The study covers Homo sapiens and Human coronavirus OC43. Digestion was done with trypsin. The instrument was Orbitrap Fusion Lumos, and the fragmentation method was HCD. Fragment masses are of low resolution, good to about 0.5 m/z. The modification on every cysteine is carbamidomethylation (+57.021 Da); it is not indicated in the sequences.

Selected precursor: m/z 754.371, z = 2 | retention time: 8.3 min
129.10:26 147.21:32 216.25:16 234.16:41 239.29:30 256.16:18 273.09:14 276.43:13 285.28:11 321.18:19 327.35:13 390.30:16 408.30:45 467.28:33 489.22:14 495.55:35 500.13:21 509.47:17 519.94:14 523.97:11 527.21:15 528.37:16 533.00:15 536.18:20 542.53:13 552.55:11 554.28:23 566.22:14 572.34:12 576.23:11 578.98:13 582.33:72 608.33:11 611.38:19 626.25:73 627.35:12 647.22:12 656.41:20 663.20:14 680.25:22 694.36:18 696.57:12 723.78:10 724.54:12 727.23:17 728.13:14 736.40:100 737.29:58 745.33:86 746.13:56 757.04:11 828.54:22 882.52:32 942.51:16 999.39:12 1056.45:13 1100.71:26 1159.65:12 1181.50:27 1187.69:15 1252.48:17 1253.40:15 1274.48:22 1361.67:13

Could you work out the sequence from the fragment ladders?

Given a precursor m/z of 754.371 and a charge of 2+, the neutral mass equals 1506.727 Da.

y-ion ladder, read starting at the C-terminus, from H2O plus a proton (19.018):
y1 147.21: +128.19 = K/Q
y2 234.16: +86.95 = S
y3 321.18: +87.02 = S
y4 408.30: +87.12 = S
y5 509.47: +101.17 = T
y6 566.22: +56.75 = G
y7 680.25: +114.03 = N
y9 882.52: +202.27 = a gap that fits A + M, or D + S, or T + T (order open)
y(n) 1181.50: +298.98 = a gap that fits L/I + W (order open)
y(n) 1252.48: +70.98 = A
How far from the last y ion to MH+? 255.25 = a gap that fits R + V (order open)

b ladder, starting at 1.007 for a proton, read from the N-terminus:
b2 256.16: +255.15 = a gap that fits R + V (order open)
b3 327.35: +71.19 = A
b(n) 626.25: +298.90 = a gap that fits L/I + W (order open)
b(n) 727.23: +100.98 = T
b(n) 828.54: +101.31 = T
b(n) 942.51: +113.97 = N
b(n) 999.39: +56.88 = G
b(n) 1100.71: +101.32 = T
b(n) 1187.69: +86.98 = S
b(n) 1274.48: +86.79 = S
b(n) 1361.67: +87.19 = S
Gap from the last b ion to MH+ - H2O: 128.05 = K/Q

The steps fix [255.15 Da]A[298.90 Da]TTNGTSSS(K/Q), where a mass stands for residues that they leave open.

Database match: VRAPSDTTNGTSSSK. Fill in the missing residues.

The gap of 255.15 is VR, calculated 255.170.
The gap of 298.90 is PSD, calculated 299.112.
The whole peptide comes to 1506.727 Da, against 1506.727 measured.

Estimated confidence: 99%
Labelled peaks: 129.10 [y1-H2O]; 147.21 [y1]; 234.16 [y2]; 239.29 [b2-NH3]; 256.16 [b2]; 321.18 [y3]; 327.35 [b3]; 390.30 [y4-H2O]; 408.30 [y4]; 509.47 [y5]; 566.22 [y6]; 582.33 [y12-H2O(2+)]; 608.33 [b6-H2O]; 626.25 [b6]; 627.35 [b6 13C]; 680.25 [y7]; 727.23 [b7]; 745.33 [prec-H2O(2+)]; 828.54 [b8]; 882.52 [y9]; 942.51 [b9]; 999.39 [b10]; 1100.71 [b11]; 1181.50 [y12]; 1187.69 [b12]; 1252.48 [y13]; 1253.40 [y13 13C]; 1274.48 [b13]; 1361.67 [b14]